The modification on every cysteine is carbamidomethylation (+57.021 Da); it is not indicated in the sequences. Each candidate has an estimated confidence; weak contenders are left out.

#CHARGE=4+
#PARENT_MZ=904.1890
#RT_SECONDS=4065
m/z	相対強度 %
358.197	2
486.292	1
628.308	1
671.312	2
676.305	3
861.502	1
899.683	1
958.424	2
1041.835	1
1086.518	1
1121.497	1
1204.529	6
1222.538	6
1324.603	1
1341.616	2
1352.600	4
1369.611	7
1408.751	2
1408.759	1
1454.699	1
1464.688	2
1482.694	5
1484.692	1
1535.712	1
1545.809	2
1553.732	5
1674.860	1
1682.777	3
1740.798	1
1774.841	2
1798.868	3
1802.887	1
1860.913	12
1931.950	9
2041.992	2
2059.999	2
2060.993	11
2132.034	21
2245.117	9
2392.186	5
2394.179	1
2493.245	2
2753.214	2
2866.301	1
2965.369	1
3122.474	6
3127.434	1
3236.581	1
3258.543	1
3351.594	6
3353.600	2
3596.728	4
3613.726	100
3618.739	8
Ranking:
#1 YVDLHNESYTFLAEAGEEHDRFEIVYKPEL: secure
Mods: none | Molecular formula: C165H237N39O53 | Precursor mass error: +6.1 ppm | Share of listed intensity explained: 86% | Cleavages seen: 21 of 29 | Precursor neutral mass: 3612.727 Da | Order not fixed by the main ion series: Y1-V2, N6-S8, G16-E17, D20-E23, E29-L30
Peak assignments: 358.20 [y3]; 486.29 [y4]; 861.50 [y7]; 1408.75 [y11]; 1545.81 [y12]; 1674.86 [y13]; 1860.91 [y15]; 1931.95 [y16]; 2060.99 [y17]; 2132.03 [y18]; 2245.12 [y19]; 2392.19 [y20]; 2493.25 [y21]; 1041.84 [y26(3+)]; 3236.58 [y27]; 3351.59 [y28]; 628.31 [b5]; 958.42 [b8]; 1121.50 [b9]; 1222.54 [b10]; 1369.61 [b11]; 1482.69 [b12]; 1553.73 [b13]; 1682.78 [b14]; 2753.21 [b23]; 2866.30 [b24]; 2965.37 [b25]; 3353.60 [b28]; 1484.69 [y25-H2O(2+)]; 1204.53 [b10-H2O]; 676.31 [b11-H2O(2+)]; 1464.69 [b12-H2O]; 1535.71 [b13-H2O]; 1341.62 [a11]; 1454.70 [a12]; 899.68 [p-H2O(4+)]; 3613.73 [p]

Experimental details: The sample was obtained from Chryseobacterium nematophagum. Sample conditions: material: culture supernatant (secreted proteins); genotype: wild type; time: overnight culture; extract: TCA precipitation. Digestion enzyme: trypsin. Note that the instrument was timsTOF HT.